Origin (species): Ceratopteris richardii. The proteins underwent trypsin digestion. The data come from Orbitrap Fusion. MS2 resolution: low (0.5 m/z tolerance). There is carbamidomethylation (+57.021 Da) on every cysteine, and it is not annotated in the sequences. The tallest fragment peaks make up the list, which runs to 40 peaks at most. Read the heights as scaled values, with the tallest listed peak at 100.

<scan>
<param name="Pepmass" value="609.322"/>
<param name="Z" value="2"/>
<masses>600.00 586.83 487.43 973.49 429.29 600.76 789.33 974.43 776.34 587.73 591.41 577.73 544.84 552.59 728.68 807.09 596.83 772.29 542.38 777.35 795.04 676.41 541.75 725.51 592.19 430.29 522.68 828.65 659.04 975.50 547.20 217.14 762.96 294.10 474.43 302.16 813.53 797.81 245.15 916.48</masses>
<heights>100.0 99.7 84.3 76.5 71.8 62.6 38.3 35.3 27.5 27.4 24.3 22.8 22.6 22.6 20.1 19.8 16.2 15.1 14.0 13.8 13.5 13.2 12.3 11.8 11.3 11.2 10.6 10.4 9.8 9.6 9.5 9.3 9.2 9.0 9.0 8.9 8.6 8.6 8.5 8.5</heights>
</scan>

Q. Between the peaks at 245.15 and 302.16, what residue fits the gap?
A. A gap of 57.01 fits glycine (G), residue mass 57.02.

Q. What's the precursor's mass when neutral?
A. Mass (neutral) 1216.629 Da, computed as (m/z − 1.00728) × 2.

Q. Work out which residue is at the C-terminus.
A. Lysine (K)

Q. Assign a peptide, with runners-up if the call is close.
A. IMGPNYIPGQK
Estimated confidence: 99%
Could also be: none found

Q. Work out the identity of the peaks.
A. 429.29: y4, 542.38: y5, 916.48: y8, 973.49: y9, 487.43: y9^2+, 245.15: b2, 302.16: b3, 676.41: b6, 789.33: b7, 217.14: a2, 600.00: prec-18^2+, 430.29: y4 M+1, 974.43: y9 M+1

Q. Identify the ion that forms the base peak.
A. m/z 600.00 is due to prec-18^2+, that is, the whole peptide after loss of water.

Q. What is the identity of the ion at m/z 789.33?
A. mz=789.33; ion=b7; description=the first 7 residues (IMGPNYI), charge 1+